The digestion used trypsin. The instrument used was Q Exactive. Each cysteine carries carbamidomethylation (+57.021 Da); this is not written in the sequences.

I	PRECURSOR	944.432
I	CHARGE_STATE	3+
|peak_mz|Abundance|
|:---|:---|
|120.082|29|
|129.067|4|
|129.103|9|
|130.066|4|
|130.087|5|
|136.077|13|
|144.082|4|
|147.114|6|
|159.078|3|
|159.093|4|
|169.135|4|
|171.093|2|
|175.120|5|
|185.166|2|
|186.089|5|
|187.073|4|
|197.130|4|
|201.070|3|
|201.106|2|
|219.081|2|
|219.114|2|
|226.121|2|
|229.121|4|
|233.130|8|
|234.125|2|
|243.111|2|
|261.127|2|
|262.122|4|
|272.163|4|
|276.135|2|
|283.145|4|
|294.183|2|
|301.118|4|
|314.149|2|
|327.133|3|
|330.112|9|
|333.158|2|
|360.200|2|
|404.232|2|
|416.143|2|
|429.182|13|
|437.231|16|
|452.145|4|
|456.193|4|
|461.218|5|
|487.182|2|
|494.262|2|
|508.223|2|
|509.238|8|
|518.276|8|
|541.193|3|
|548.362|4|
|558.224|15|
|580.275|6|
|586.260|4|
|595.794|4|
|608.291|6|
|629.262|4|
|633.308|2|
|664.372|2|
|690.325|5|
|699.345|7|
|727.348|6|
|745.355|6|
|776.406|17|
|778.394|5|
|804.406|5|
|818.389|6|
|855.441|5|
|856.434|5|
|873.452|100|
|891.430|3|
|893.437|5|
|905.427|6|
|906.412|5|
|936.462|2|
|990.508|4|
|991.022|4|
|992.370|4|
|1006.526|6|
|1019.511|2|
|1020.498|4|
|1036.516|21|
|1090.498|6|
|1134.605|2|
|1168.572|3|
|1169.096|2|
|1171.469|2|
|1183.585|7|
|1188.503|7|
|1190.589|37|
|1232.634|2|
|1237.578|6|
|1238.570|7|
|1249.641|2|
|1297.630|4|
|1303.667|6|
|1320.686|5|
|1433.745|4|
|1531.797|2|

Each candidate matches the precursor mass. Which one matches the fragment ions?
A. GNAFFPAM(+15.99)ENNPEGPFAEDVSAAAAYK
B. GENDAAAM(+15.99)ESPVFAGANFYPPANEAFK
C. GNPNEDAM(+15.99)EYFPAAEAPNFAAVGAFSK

Best fit: B

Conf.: 99%
Ion assignments:
147.114: y1
294.183: y2
494.262: y4
776.406: y7
873.452: y8
437.231: y8++
1036.516: y9
1183.585: y10
1297.630: y11
187.073: b2
301.118: b3
416.143: b4
487.182: b5
558.224: b6
629.262: b7
992.370: b10
1188.503: b12
129.103: y1-H2O
130.087: y1-NH3
855.441: y8-H2O
856.434: y8-NH3
541.193: b6-NH3
1171.469: b12-NH3
159.078: a2
129.067: int(AG)
169.135: int(PV-CO)
186.089: int(AN)
197.130: int(PV)
219.081: int(AM(+15.99))
219.114: int(FA)
233.130: int(YP-CO)
234.125: int(NF-CO)
243.111: int(GAN)
261.127: int(YP)
262.122: int(NF)
276.135: int(FAG)
314.149: int(AGAN)
333.158: int(ANF)
509.238: int(PPANE)
580.275: int(PPANEA)
120.082: imm F
136.077: imm Y